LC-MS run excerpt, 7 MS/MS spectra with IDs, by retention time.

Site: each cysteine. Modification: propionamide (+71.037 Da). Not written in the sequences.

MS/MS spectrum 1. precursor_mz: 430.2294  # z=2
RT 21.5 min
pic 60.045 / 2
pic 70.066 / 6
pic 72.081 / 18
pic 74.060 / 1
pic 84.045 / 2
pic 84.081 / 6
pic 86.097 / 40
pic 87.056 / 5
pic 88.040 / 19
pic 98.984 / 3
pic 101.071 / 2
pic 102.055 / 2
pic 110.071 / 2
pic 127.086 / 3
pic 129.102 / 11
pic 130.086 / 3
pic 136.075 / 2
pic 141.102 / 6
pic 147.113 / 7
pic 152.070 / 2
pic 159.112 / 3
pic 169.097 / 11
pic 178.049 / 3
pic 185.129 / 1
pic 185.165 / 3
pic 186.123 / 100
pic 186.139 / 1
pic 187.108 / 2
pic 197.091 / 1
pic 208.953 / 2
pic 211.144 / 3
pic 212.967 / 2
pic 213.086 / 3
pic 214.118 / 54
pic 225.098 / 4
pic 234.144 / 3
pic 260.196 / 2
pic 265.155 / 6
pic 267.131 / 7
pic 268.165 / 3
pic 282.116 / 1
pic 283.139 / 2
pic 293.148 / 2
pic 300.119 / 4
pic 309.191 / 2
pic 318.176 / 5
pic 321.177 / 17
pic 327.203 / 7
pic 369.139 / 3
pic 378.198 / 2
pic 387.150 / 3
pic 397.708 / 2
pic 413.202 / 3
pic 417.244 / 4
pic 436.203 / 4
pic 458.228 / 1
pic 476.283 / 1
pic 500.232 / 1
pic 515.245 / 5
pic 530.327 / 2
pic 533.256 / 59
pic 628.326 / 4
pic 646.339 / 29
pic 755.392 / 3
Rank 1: NVIPDSSK
Confidence: 95%
Assigned peaks: 147.113: y1 +K | 234.144: y2 +S | 321.177: y3 +S | 436.203: y4 +D | 533.256: y5 +P | 267.131: y5++ | 646.339: y6 +I | 214.118: b2 +NV | 327.203: b3 +I | 129.102: y1-H2O | 130.086: y1-NH3 | 515.245: y5-H2O | 628.326: y6-H2O | 197.091: b2-NH3 | 309.191: b3-H2O | 87.056: a1 | 186.123: a2 | 211.144: int IP | 213.086: int PD | 300.119: int PDS | 387.150: int PDSS | 413.202: int IPDS | 60.045: imm. S | 70.066: imm. P | 72.081: imm. V | 84.081: imm. K-NH3 | 86.097: imm. L/I | 88.040: imm. D

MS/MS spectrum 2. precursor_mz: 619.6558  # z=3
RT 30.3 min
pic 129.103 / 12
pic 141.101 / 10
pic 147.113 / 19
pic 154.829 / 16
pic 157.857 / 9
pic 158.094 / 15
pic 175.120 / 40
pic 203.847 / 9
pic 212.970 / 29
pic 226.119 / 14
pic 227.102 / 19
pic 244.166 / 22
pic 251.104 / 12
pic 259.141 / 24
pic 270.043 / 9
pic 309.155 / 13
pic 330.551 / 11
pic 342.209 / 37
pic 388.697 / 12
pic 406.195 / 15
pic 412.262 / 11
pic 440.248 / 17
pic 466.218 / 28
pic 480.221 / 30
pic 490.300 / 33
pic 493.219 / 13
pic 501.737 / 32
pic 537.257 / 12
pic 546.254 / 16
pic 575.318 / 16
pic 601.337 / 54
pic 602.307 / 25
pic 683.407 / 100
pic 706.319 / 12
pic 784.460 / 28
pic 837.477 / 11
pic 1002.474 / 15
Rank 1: VNHEPEPAGAATPGATLPK
Confidence: 90%
Assigned peaks: 147.113: y1 +K | 244.166: y2 +P | 683.407: y7 | 342.209: y7++ | 784.460: y8 +T | 480.221: b4 | 706.319: b6 +PE | 466.218: b9++ +PAG | 1002.474: b10 +A | 501.737: b10++ | 537.257: b11++ +A | 129.103: y1-H2O | 493.219: b10-NH3++ | 226.119: int PAG | 227.102: int EP | 440.248: int PGATL

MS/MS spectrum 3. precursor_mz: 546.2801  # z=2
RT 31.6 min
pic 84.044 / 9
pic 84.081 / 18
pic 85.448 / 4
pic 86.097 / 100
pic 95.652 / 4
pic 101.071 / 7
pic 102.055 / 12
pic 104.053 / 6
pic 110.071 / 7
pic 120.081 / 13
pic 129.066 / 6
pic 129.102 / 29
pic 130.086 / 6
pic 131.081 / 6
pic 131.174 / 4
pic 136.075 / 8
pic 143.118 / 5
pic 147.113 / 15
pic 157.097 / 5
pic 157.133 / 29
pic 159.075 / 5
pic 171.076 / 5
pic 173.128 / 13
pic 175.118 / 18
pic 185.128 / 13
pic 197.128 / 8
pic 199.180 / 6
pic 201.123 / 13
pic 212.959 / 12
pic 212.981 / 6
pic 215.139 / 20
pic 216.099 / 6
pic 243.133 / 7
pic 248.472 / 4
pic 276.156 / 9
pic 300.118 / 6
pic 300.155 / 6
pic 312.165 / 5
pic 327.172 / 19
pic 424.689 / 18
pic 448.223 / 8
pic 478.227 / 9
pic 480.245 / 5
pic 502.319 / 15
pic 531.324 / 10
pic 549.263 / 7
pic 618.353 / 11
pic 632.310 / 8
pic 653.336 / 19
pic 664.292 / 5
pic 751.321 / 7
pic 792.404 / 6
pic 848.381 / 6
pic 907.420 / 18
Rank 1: ALDCSGVTVR
Confidence: 99%
Assigned peaks: 175.118: y1 +R | 531.324: y5 | 618.353: y6 +S | 792.404: y7 +C | 907.420: y8 +D | 185.128: b2 +AL | 300.155: b3 +D | 157.133: a2 | 86.097: imm. L/I

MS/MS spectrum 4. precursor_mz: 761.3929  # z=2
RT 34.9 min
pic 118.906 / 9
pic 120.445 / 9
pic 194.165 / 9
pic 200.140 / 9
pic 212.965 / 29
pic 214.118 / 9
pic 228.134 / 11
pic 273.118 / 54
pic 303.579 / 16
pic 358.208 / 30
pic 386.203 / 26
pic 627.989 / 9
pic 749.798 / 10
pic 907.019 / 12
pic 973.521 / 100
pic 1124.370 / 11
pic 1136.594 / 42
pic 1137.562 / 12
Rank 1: SANIYPNFRPNTK
Confidence: 90%
Assigned peaks: 973.521: y8 | 1136.594: y9 +Y | 273.118: b3 +SAN | 386.203: b4 +I | 358.208: a4 | 200.140: int NI-CO | 228.134: int NI

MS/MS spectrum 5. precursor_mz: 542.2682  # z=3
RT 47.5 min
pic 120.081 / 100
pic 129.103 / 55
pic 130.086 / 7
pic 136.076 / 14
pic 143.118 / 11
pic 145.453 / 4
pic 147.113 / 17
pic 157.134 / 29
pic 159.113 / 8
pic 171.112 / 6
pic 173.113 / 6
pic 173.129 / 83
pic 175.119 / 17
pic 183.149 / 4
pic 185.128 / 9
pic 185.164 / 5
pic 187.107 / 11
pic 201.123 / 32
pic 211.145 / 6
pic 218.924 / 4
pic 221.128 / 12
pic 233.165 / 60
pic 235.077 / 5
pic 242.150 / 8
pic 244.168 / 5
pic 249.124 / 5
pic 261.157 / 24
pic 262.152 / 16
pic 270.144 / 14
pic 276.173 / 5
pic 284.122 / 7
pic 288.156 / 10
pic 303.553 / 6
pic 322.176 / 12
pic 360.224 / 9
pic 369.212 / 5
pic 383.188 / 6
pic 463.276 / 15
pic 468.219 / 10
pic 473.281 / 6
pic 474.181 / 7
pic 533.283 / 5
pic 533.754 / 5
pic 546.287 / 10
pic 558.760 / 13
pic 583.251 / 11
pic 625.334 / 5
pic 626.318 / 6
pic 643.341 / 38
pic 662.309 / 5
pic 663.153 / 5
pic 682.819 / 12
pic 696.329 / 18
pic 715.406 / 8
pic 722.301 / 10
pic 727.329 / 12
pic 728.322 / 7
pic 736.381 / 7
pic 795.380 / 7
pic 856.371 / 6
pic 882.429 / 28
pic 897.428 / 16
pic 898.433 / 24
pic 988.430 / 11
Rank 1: FLTFKDDDPGEVNK
Confidence: 99%
Assigned peaks: 147.113: y1 +K | 360.224: y3 +VN | 546.287: y5 +GE | 643.341: y6 +P | 322.176: y6++ | 988.430: y9 +DDD | 558.760: y10++ +K | 261.157: b2 +FL | 682.819: b12++ | 129.103: y1-H2O | 130.086: y1-NH3 | 625.334: y6-H2O | 626.318: y6-NH3 | 856.371: y8-NH3 | 233.165: a2 | 284.122: int PGE | 474.181: int KDDD | 120.081: imm. F

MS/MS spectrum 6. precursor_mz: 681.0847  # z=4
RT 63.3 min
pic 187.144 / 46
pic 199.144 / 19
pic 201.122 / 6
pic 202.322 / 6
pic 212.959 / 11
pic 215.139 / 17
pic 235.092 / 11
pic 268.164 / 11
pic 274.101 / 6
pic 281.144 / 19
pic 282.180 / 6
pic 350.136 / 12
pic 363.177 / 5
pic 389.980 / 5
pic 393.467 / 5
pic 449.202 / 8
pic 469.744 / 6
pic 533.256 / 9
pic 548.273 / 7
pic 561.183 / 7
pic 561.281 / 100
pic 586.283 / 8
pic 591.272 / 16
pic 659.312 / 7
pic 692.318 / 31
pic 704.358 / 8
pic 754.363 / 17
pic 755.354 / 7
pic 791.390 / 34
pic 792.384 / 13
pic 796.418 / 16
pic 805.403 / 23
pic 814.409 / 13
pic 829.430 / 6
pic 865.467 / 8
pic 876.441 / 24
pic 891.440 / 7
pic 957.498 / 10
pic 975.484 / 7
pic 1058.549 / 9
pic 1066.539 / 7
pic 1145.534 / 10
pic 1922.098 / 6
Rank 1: TITSQWKEEDASLSSPAVVMPTMGR
Confidence: 90%
Assigned peaks: 363.177: y3 +MGR | 561.281: y5 +PT | 281.144: y5++ | 692.318: y6 +M | 791.390: y7 +V | 1058.549: y10 +PAV | 215.139: b2 +TI | 187.144: a2 | 199.144: int VV | 201.122: int SL | 268.164: int PAV

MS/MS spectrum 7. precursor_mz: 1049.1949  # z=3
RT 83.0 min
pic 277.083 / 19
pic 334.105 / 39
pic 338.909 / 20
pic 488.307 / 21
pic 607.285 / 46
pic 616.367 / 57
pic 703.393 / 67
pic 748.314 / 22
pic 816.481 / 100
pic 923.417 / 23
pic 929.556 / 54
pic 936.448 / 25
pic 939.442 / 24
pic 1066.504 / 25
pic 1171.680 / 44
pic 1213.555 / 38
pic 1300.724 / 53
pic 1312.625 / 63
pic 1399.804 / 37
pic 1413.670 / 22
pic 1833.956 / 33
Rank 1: FPEHTIM[+15.9949]AGNVVTGEM[+15.9949]VEELILSGADIIK
Confidence: 90%
Assigned peaks: 488.307: y4 | 616.367: y6 +GA | 703.393: y7 +S | 816.481: y8 +L | 929.556: y9 +I | 1171.680: y11 +EL | 1300.724: y12 +E | 1399.804: y13 +V | 1833.956: y17 | 1213.555: b11 | 607.285: b11++ | 1312.625: b12 +V | 1413.670: b13 +T | 923.417: b17++ | 936.448: b9-CH4SO | 277.083: int EM[+15.9949] | 334.105: int GEM[+15.9949]

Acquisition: Species of origin: Bos taurus. Sample conditions: strain: German Holstein; material: kidney cortex and medulla; medium: total mixed ration, 15% crude protein. Peptides were produced with trypsin as the protease. Data were collected on Q Exactive HF.